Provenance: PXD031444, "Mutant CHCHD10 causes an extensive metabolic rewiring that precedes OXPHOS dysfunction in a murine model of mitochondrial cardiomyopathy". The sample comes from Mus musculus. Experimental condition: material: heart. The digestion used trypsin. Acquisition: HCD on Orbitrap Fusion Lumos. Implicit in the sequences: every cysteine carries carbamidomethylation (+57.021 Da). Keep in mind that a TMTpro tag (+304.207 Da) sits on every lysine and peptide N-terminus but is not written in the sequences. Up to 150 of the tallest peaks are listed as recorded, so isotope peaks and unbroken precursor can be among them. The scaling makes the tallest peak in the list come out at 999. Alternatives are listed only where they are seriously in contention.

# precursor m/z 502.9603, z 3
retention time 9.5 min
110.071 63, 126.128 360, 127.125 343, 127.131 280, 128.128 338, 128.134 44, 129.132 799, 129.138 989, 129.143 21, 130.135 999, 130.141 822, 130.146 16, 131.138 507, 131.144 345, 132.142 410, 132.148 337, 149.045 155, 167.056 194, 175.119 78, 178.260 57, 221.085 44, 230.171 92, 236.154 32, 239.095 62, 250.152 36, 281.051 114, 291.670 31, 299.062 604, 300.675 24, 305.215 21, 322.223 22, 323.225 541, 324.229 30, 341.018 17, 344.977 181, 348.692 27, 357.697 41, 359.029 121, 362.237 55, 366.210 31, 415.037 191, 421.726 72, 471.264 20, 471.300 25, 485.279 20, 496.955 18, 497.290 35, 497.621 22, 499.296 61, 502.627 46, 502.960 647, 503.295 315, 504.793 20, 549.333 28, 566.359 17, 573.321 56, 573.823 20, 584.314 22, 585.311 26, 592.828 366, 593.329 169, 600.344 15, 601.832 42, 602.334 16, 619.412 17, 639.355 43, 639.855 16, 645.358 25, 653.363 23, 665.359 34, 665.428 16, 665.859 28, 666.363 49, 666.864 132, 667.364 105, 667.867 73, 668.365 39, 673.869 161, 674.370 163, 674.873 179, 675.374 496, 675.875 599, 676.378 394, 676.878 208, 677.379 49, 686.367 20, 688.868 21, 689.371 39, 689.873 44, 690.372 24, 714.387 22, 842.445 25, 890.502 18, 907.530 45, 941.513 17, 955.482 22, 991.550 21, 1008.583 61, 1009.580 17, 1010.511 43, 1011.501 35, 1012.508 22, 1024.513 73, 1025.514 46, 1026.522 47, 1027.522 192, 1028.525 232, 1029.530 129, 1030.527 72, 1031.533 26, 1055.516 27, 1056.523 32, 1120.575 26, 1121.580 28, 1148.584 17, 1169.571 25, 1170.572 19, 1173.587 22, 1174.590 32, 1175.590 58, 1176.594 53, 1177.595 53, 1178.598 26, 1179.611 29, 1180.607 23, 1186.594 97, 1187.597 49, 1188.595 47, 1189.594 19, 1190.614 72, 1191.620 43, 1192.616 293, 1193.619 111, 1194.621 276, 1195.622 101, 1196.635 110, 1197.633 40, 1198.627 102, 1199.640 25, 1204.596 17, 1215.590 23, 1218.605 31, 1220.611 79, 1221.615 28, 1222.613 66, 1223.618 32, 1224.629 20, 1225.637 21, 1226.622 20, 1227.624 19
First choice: GHTGRDQK
Certainty: moderate, 75%
Observed mass: 1505.859 Da
Identified fragments:
110.07  immonium H
126.13  reporter
127.13  reporter
127.13  reporter
128.13  reporter
128.13  reporter
129.13  reporter
129.14  reporter
129.14  reporter
130.14  reporter
130.14  reporter
130.15  reporter
131.14  reporter
131.14  reporter
132.14  reporter
132.15  reporter
250.15  b2^2+
291.67  b3-H2O^2+
300.68  b3^2+
305.22  intact tag
362.24  b1
471.30  a2
496.96  precursor-H2O^3+
497.29  precursor-NH3^3+
497.62  precursor-NH3^3+ 13C
499.30  b2
502.96  precursor^3+
503.30  precursor^3+ 13C
504.79  y6^2+
573.32  y7^2+
573.82  y7^2+ 13C
600.34  b3
639.36  b4-H2O
890.50  y5-NH3
907.53  y5
991.55  y6-NH3
1008.58  y6
1009.58  y6 13C